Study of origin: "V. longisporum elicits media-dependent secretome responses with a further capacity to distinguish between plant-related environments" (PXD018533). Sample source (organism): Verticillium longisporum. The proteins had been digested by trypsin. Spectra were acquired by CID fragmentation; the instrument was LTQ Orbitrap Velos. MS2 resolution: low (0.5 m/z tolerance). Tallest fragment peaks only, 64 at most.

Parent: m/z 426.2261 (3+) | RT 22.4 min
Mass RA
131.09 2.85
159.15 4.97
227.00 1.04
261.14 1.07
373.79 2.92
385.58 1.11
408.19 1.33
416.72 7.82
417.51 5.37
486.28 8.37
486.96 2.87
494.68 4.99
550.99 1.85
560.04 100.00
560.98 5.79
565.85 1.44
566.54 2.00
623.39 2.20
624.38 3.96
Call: SAFSDANRPALK (0.90)
Mass error: -0.5 ppm | Bonds covered: 2 of 11 | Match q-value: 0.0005 | Precursor neutral mass: 1275.656 Da | Order taken from the database: S1-A2, S4-K12
Fragment annotation: [(131.09, "a2"), (159.15, "b2"), (373.79, "y10+++"), (486.28, "y9++"), (560.04, "y10++")]